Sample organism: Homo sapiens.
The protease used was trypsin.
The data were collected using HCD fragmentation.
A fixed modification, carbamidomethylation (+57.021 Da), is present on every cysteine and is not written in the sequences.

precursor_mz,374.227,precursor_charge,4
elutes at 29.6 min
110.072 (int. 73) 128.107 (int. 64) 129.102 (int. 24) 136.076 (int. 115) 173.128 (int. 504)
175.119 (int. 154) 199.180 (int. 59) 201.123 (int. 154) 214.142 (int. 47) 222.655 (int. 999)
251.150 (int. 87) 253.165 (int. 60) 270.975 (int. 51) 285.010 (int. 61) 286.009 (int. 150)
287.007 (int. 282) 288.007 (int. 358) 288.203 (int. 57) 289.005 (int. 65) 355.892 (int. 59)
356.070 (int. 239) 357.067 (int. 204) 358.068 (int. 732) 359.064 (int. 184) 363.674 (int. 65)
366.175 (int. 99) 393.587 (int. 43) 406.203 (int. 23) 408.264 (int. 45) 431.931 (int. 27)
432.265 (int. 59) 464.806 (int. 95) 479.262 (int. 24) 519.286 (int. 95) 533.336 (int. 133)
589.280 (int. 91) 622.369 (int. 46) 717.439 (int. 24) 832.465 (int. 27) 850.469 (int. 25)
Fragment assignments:
| m/z | ion |
|---|---|
| 175.119 | y1 +R |
| 222.655 | y3++ +IR |
| 408.264 | y6++ +KKD |
| 464.806 | y7++ +L |
| 533.336 | y8++ +H |
| 355.892 | y8+++ |
| 393.587 | y9+++ +I |
| 431.931 | y10+++ +D |
| 201.123 | b2 +SI |
| 214.142 | y3-NH3++ |
| 173.128 | a2 |
| 251.150 | internal IH |
| 366.175 | internal DIH |
| 479.262 | internal IDIH |
| 110.072 | imm(H) |
Rank 1: SIDIHLKKDIRR
P(correct): 99%
Monoisotopic mass: 1492.8838 Da | Intensity explained: 45% | Bond coverage: 7 of 11 | Organism: Homo sapiens | Neutral mass: 1492.879 Da